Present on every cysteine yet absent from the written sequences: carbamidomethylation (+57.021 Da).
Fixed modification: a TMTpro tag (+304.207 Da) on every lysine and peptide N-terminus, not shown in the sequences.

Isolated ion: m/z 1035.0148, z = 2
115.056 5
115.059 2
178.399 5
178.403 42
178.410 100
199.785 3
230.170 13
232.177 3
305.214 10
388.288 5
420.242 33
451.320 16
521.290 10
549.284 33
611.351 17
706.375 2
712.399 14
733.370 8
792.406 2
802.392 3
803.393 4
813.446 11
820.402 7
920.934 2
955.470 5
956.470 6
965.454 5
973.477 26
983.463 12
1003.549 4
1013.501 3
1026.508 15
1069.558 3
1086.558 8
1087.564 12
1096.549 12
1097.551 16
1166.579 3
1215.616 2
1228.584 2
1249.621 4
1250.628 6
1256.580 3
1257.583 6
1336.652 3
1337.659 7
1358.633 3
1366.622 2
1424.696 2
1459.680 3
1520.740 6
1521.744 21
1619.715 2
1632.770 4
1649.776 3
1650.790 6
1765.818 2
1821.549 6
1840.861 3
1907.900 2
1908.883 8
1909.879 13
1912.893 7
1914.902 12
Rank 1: DEPSSYICTTCK
ID confidence: 99%
Formula: C75[13C]14H143N17[15N]4O30S2
Precursor mass error: +2.3 ppm
Matched intensity: 47%
Protein: B-cell lymphoma/leukemia 11B (BCL11B, Q9C0K0)
Location: 216-227
Taxon: Homo sapiens
Observed mass: 2068.015 Da
Residues the ladder does not order: P3-S4
Assigned peaks:
305.214 intact tag
420.242 b1+
451.320 y1+
521.290 a2+
549.284 b2+
611.351 y2+
712.399 y3+
733.370 b4+
792.406 a5+
802.392 b5-H2O+
813.446 y4+
820.402 b5+
955.470 y5-H2O+
956.470 y5-H2O+ iso1
965.454 b6-H2O+
973.477 y5+
983.463 b6+
1026.508 prec-NH3++
1086.558 y6+
1096.549 b7+
1097.551 b7+ iso1
1228.584 a8+
1249.621 y7+
1256.580 b8+
1336.652 y8+
1520.740 y10+
1632.770 y11-NH3+
1649.776 y11+

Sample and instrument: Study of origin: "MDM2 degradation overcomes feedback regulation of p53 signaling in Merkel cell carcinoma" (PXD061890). The sample under study is from Homo sapiens. Digestion of the proteins employed trypsin. Data were collected with HCD fragmentation on Orbitrap Fusion Lumos.